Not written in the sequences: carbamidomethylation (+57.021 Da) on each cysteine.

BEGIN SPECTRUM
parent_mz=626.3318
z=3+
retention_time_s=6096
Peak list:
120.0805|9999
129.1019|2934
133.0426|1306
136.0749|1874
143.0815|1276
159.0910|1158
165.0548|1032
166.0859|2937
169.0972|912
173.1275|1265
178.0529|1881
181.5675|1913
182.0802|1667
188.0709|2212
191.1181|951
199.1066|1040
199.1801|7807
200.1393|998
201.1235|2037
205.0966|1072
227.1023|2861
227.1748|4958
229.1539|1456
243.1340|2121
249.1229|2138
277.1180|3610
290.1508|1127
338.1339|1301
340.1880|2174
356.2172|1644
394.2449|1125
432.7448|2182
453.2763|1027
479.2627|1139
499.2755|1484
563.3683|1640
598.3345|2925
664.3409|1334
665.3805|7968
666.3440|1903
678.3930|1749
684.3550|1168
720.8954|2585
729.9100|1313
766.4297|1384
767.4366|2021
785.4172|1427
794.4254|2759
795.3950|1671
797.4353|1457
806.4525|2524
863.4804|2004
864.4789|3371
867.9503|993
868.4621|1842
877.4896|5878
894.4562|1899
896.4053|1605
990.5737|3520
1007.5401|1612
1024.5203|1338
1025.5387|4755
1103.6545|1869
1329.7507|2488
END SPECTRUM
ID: AAFEEPELLAQDIRKF
Probability: 99%
PTMs: none | Chemical formula: C86H133N21O26 | Calculated mass: 1875.9731 Da | Share of listed intensity explained: 38% | Backbone bonds with an ion: 11 of 15 | Source protein: Epoxide hydrolase 1 (EPHX1, P07099) | Residues whose order the peaks leave open: P6-E7, I13-K15
Fragment ions: 166.09 y1, 563.37 y4, 678.39 y5, 806.45 y6, 877.49 y7, 990.57 y8, 1103.65 y9, 1329.75 y11, 665.38 y11^2, 729.91 y12^2, 794.43 y13^2, 867.95 y14^2, 143.08 b2, 290.15 b3, 720.90 y12-H2O^2, 785.42 y13-H2O^2, 340.19 internal PEL, 356.22 internal ELL, 120.08 imm(F)

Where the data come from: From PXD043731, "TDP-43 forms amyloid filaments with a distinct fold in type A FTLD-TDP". The sample is from Homo sapiens. The study determines cryo-EM structures of assembled TDP-43 filaments from prefrontal cortex of individuals with type A FTLD-TDP. Mass spectrometry of the sarkosyl-insoluble, pronase-treated filament fraction was used to identify post-translational modifications of assembled TDP-43. The two runs are STAGE-tip fractions of chymotryptic digests; there is no control group. Protease used: chymotrypsin. Acquisition details: instrument Orbitrap Eclipse, fragmentation HCD.